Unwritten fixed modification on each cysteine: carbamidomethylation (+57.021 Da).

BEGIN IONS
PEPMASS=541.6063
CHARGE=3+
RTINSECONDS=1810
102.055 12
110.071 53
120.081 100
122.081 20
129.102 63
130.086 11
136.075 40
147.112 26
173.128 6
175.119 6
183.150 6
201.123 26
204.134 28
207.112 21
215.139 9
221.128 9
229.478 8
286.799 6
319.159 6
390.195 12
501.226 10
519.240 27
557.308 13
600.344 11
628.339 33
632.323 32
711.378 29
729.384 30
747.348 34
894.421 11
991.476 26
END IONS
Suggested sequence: LRGETATFDIEADGK
Posterior probability: 99%
Molecular formula: C69H111N19O26; Calculated mass: 1621.7948 Da; Precursor error: +1.4 ppm; Matched intensity: 71%; Cleavages seen: 10 of 14; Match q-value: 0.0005; Species: Vibrio cholerae; Residues the ladder does not order: L1-T5
Ion assignments: 102.055 = Imm-E, 120.081 = Imm-F, 129.102 = y1-H2O+, 130.086 = y1-NH3+, 147.112 = y1+, 204.134 = y2+, 319.159 = y3+, 390.195 = y4+, 501.226 = y5-H2O+, 519.240 = y5+, 557.308 = b5+, 600.344 = a6+, 628.339 = b6+, 632.323 = y6+, 711.378 = b7-H2O+, 729.384 = b7+, 747.348 = y7+, 894.421 = y8+, 991.476 = b9+

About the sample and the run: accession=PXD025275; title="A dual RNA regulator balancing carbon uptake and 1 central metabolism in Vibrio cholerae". The analysed material came from Vibrio cholerae O1 biovar El Tor str. N16961. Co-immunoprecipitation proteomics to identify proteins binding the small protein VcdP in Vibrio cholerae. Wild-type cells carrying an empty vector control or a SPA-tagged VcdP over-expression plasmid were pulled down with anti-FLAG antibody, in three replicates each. For digestion, trypsin was used. Instrument used: Q Exactive Plus. Fragmentation used: HCD.